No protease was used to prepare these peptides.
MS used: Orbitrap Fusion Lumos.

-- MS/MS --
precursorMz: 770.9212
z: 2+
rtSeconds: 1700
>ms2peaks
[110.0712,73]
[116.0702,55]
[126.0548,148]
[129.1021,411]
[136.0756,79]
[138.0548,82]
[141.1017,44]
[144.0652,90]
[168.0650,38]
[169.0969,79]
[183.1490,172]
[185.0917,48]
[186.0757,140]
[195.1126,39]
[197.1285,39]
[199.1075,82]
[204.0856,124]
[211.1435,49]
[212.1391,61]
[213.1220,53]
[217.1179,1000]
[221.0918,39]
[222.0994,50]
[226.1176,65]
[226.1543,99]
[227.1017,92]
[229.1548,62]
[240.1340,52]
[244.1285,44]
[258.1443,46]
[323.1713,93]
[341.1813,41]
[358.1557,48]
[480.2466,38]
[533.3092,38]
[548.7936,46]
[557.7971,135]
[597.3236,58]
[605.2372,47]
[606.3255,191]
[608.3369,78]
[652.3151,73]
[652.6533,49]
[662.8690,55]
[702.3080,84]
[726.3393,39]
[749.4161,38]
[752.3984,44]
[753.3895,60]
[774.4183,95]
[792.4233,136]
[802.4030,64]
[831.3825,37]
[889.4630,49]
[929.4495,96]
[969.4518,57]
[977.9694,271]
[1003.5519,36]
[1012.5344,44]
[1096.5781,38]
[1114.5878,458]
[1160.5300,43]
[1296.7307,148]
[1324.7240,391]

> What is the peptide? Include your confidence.
KPSPPTPSPPQPIPT [confident, 99%]

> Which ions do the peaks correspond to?
y_2 217.1179 | y_7 749.4161 | b_2 226.1543 | b_6 608.3369 | b_8 792.4233 | b_11 1114.5878 | b_11++ 557.7971 | b_12++ 606.3255 | b_13 1324.7240 | b_13++ 662.8690 | y_2-H2O 199.1075 | b_8-H2O 774.4183 | b_11-H2O 1096.5781 | b_11-H2O++ 548.7936 | b_12-H2O++ 597.3236 | a_13 1296.7307 | PI-CO internal 183.1490 | PS internal 185.0917 | PP internal 195.1126 | PI internal 211.1435 | PQ internal 226.1176 | PPQ internal 323.1713 | PSPPT internal 480.2466 | PPQPI internal 533.3092